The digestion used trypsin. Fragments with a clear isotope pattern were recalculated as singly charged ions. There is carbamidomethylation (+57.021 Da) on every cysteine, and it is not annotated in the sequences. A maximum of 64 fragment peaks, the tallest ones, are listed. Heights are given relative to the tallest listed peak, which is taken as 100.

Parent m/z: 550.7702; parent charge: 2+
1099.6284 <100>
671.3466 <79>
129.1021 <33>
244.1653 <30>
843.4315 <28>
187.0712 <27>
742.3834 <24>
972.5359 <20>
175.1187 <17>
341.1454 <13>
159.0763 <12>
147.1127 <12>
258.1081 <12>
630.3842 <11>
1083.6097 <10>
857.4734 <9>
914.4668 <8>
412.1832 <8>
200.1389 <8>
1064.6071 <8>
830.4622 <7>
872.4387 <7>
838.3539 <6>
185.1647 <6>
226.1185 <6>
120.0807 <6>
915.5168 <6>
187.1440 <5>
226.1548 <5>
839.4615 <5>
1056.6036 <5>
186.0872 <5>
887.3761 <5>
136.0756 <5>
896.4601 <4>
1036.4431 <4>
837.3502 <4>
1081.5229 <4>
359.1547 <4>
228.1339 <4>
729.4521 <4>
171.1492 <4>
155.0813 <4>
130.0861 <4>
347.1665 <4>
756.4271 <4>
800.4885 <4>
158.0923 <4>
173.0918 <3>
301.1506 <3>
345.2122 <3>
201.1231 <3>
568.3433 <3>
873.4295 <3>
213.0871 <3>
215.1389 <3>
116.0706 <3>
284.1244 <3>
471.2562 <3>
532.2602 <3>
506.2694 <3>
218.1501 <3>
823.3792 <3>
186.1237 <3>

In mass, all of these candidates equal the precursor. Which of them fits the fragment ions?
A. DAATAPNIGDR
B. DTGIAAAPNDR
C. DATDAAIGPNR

The answer is A. b and y ions matched in the spectrum: 9 for A, 1 for B and 3 for C.

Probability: 0.99
Ions assigned: y_1 = 175.1187 | y_3 = 347.1665 | y_6 = 671.3466 | y_7 = 742.3834 | y_8 = 843.4315 | y_9 = 914.4668 | b_2 = 187.0712 | b_3 = 258.1081 | b_4 = 359.1547 | y_1-NH3 = 158.0923 | y_9-H2O = 896.4601 | b_4-H2O = 341.1454 | b_5-H2O = 412.1832 | a_2 = 159.0763